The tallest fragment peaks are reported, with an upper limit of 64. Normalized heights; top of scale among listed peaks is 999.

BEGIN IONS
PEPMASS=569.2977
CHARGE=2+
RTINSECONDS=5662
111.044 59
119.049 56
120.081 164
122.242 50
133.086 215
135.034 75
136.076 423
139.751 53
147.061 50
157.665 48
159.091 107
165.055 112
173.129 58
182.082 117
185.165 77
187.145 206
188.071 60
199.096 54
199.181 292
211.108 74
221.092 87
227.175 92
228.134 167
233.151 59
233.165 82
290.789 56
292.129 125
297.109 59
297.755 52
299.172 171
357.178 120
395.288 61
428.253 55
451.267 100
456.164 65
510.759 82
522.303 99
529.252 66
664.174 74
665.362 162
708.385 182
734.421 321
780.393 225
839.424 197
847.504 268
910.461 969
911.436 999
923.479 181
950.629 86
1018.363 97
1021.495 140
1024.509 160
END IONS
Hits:
  VQAMWARLY, 99%
Mods: none
Formula: C53H80N14O12S
Calculated monoisotopic mass: 1136.5801 Da
Precursor error: +0.7 ppm
Matched intensity: 34%
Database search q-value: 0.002
Organism: Homo sapiens
Fragment annotation:
910.461: y7
136.076: immonium Y
839.424: y6
708.385: y5
299.172: b3
228.134: b2
1021.495: y8-NH3
182.082: y1
159.091: immonium W
451.267: y3
522.303: y4
211.108: b2-NH3

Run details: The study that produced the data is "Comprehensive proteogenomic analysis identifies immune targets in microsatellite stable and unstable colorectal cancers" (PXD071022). The analysed material came from Homo sapiens. Conditions of this sample: material: primary tumor tissue (colon); clinical group: colorectal signet ring cell carcinoma; extract: HLA class I peptides (W6/32 immunoprecipitation). No enzymatic digestion preceded the measurement of these peptides. The spectra were recorded on Orbitrap Ascend.